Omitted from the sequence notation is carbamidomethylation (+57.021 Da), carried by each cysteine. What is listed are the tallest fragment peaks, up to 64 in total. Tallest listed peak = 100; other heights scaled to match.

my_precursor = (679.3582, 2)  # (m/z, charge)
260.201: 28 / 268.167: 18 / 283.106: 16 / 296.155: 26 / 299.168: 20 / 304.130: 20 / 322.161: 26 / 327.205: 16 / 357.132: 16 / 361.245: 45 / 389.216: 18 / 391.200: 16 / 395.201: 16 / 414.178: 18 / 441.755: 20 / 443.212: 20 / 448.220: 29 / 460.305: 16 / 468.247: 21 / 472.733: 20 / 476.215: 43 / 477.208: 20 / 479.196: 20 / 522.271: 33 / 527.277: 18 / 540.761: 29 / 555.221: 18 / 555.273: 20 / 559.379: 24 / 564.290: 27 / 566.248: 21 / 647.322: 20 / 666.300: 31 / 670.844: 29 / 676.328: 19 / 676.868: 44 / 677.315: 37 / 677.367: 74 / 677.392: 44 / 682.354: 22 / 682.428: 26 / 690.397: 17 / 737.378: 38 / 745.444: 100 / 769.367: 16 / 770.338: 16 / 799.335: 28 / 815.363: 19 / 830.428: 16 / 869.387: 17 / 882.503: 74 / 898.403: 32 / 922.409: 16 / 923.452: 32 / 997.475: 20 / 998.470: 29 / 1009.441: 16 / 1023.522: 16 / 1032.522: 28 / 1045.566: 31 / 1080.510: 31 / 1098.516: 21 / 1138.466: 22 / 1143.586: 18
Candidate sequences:
1) PTNYHGEVVTIK - confident
Modifications: none; Elemental formula: C61H96N16O19; Calculated mass: 1356.7038 Da; Precursor mass error: -1.4 ppm; Backbone bonds with an ion: 7 of 11; Protein: Succinate dehydrogenase [ubiquinone] flavoprotein subunit 1, mitochondrial (SDH1-1, O82663); Protein positions: 403-414; Organism: Arabidopsis thaliana; Termini: one end was not made by the enzyme; Order not fixed by the main ion series: P1-N3, G6-E7, I11-K12
Ions assigned: 361.245 (y3+), 460.305 (y4+), 559.379 (y5+), 745.444 (y7+), 882.503 (y8+), 441.755 (y8++), 1045.566 (y9+), 476.215 (b4+), 799.335 (b7+), 898.403 (b8+), 997.475 (b9+), 1098.516 (b10+), 1080.510 (b10-H2O+), 540.761 (b10-H2O++), 448.220 (a4+), 670.844 (parent-NH3++)

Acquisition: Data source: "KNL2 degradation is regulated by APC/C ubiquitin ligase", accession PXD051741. The sample analysed here came from Arabidopsis thaliana. The sample: extract: IgG bead affinity purification, in-gel tryptic digest. enzyme=trypsin. The peptides were measured on maXis.